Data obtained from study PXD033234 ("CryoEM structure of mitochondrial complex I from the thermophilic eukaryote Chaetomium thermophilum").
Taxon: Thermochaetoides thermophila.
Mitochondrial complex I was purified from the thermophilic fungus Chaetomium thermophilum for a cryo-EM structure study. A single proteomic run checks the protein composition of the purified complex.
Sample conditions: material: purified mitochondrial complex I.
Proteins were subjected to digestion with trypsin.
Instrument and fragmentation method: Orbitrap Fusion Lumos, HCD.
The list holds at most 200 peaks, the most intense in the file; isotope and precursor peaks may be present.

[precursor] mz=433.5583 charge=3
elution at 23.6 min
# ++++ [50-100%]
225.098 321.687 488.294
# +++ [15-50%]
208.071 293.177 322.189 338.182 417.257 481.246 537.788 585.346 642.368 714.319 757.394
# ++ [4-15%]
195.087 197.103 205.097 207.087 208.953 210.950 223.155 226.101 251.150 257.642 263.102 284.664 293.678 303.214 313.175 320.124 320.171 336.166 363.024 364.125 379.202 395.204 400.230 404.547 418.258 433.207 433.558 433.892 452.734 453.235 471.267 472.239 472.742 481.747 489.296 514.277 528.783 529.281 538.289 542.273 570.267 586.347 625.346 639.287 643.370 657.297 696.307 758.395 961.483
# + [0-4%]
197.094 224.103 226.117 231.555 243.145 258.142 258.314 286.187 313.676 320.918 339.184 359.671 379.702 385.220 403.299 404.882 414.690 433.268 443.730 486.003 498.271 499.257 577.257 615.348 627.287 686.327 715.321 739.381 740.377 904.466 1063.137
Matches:
1. SHLGFDGPANKR, almost certain, 99%
PTMs: none
Calculated mass: 1297.6527 Da
Error: +0.3 ppm
Bond coverage: 10 of 11
Source protein: chitin synthase (CTHT_0030070, G0S3N9)
Location: 216-227
Taxon: Chaetomium thermophilum
Neutral mass: 1297.653 Da
Residues the ladder does not order: K11-R12
Matched peaks: y2 +KR (303.21); y3 +N (417.26); y4 +A (488.29); y5 +P (585.35); y5^2 (293.18); y6 +G (642.37); y6^2 (321.69); y7 +D (757.39); y7^2 (379.20); y8 +F (904.47); y8^2 (452.73); y9 +G (961.48); y9^2 (481.25); y10^2 +L (537.79); y11^3 +H (404.55); b2 +SH (225.10); b3 +L (338.18); b4 +G (395.20); b5 +F (542.27); b6 +D (657.30); b7 +G (714.32); y2-17 (286.19); y3-17 (400.23); y4-17 (471.27); y5-17^2 (284.66); y6-17 (625.35); y6-17^2 (313.18); y7-18 (739.38); y8-18^2 (443.73); y9-18^2 (472.24); y10-18^2 (528.78); b2-18 (207.09); b3-18 (320.17); b6-18 (639.29); b7-18 (696.31); a2 (197.10); a5 (514.28); a7 (686.33); parent^3 (433.56); int. GF (205.10); int. HL-28 (223.16); int. GPA (226.12); int. NK (243.15); int. HL (251.15); int. FD (263.10); int. GFD (320.12); int. LGFD (433.21); b2 M+1 (226.10); y5^2 M+1 (293.68); y6-17^2 M+1 (313.68); y6^2 M+1 (322.19); b3 M+1 (339.18); y7^2 M+1 (379.70); y11^3 M+1 (404.88); y3 M+1 (418.26); parent^3 M+1 (433.89); y8^2 M+1 (453.24); y9-18^2 M+1 (472.74); y9^2 M+1 (481.75); y4 M+1 (489.30); y10^2 M+1 (538.29); y5 M+1 (586.35); y6 M+1 (643.37); b7 M+1 (715.32); y7 M+1 (758.40)